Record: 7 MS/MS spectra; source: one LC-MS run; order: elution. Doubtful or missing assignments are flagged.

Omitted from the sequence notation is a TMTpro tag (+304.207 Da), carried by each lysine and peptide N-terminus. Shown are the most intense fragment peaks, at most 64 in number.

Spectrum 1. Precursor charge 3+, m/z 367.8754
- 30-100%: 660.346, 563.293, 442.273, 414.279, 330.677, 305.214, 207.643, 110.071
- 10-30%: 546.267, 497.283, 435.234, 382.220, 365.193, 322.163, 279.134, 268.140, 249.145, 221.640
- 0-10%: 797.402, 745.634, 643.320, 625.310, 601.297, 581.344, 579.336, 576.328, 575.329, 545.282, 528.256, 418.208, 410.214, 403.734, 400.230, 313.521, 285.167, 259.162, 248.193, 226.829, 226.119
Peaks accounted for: none made
Peptide: no peptide assigned

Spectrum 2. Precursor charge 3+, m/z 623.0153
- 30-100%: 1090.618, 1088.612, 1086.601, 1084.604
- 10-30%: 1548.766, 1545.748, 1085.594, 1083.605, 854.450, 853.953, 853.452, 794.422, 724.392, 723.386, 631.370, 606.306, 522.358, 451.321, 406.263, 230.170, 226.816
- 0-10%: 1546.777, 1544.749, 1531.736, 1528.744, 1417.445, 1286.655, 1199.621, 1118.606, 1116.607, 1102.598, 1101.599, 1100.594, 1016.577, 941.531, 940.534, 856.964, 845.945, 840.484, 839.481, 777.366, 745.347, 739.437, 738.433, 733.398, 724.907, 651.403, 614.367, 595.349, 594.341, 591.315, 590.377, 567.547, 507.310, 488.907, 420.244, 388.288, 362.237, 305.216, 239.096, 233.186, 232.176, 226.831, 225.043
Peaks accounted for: none made
Peptide: no reliable match

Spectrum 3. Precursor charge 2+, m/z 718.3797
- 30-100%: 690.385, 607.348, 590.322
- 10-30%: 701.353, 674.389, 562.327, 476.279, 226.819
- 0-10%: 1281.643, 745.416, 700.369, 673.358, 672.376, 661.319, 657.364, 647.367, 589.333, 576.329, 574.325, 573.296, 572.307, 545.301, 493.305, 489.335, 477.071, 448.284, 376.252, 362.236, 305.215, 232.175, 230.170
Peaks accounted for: none made
Peptide: unidentified

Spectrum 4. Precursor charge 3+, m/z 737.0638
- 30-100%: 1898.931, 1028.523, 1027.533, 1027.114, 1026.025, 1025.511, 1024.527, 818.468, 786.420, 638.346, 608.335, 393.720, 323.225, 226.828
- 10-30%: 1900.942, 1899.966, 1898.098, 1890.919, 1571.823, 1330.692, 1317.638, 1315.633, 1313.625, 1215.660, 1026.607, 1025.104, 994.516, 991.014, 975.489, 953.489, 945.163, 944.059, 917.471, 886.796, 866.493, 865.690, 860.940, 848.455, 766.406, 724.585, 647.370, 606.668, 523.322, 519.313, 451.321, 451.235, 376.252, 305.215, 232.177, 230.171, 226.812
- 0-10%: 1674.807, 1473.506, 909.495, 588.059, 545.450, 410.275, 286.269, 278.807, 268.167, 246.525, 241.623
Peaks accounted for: none made
Peptide: no peptide assigned

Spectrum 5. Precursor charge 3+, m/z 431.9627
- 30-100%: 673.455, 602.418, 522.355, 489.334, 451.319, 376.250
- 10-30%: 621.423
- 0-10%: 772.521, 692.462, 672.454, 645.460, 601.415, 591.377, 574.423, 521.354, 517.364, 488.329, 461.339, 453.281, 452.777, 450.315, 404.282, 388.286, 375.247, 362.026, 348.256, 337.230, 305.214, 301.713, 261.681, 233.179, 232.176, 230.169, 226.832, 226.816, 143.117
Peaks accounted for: 451.319 = y1 +K, 522.355 = y2 +A, 261.681 = y2(2+), 621.423 = y3 +V, 692.462 = y4 +A, 376.250 = b1 +A, 489.334 = b2 +L, 602.418 = b3 +L, 673.455 = b4 +A, 772.521 = b5 +V, 348.256 = a1, 461.339 = a2, 574.423 = a3, 645.460 = a4, 305.214 = intact tag
Peptide: ALLAVAK (0.95)

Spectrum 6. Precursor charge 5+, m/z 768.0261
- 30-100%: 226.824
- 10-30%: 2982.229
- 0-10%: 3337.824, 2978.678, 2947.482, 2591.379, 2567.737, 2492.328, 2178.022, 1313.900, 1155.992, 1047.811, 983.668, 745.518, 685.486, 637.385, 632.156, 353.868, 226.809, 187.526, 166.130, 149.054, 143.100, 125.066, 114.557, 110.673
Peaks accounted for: none made
Peptide: none found

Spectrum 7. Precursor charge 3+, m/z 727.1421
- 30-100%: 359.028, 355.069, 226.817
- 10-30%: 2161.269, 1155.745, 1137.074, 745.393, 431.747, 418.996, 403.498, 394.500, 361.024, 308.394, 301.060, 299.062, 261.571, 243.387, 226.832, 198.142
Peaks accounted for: none made
Peptide: unidentified

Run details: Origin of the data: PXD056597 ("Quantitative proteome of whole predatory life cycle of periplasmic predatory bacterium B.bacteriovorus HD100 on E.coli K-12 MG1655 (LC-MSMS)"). Origin (species): Bdellovibrio bacteriovorus HD100. Experimental condition: strain: HD100 and K-12 MG1655; material: cell pellet; genotype: wild type; medium: Ca/HEPES buffer. Digestion enzyme: trypsin. The instrument was Orbitrap Fusion Lumos.